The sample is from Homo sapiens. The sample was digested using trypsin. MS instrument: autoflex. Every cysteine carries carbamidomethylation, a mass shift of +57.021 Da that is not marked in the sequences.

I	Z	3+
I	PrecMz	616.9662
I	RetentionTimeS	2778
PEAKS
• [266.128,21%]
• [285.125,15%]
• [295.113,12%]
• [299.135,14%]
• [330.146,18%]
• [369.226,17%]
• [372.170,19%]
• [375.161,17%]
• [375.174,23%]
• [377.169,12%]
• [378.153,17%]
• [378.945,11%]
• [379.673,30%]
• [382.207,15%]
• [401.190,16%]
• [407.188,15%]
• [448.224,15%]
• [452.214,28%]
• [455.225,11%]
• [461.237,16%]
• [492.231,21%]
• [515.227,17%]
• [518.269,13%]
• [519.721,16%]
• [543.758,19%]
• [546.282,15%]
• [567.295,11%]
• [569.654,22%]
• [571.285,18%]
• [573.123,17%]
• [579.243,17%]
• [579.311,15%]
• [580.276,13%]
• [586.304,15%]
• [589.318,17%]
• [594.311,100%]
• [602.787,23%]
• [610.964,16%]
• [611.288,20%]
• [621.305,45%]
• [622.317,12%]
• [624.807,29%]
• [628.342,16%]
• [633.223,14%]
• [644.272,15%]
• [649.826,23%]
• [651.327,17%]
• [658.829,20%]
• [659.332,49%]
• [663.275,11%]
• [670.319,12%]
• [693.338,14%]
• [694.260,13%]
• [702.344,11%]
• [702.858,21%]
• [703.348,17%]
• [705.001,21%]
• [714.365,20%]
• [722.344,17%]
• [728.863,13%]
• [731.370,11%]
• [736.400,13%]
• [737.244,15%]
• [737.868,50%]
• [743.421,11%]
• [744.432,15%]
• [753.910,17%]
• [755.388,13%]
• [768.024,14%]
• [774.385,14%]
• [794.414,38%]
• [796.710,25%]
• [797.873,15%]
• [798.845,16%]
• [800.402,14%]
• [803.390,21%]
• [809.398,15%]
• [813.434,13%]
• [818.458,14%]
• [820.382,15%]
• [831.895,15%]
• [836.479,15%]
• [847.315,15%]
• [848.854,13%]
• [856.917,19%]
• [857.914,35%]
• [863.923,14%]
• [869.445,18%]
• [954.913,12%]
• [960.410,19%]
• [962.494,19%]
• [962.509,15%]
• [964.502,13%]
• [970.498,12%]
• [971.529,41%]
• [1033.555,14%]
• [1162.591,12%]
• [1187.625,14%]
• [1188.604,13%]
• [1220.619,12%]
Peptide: M(+15.99)NLASEPQEVLHIGSAH
Estimated confidence: very likely
Other contenders: none
Calculated mass: 1847.8836 Da
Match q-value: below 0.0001
Protein match: PDZ and LIM domain protein 1 (PDLIM1, O00151)
Taxon: Homo sapiens
Measured neutral mass: 1847.877 Da
Termini: one end was not made by the enzyme
Stretches of unproven order: M1-N2, P7-Q8, E9-L11, H12-H17
Peak identities:
375.174  b3
382.207  b4-CH4SO
515.227  b5-H2O
594.311  y11^2
610.964  prec-H2O^3
611.288  prec-NH3^3
621.305  y6
644.272  b6-H2O
649.826  y12-H2O^2
658.829  y12^2
693.338  y13-H2O^2
702.344  y13^2
728.863  y14-H2O^2
731.370  b13-NH3^2
737.868  y14^2
794.414  y15^2
803.390  b15-NH3^2
962.509  y9
1187.625  y11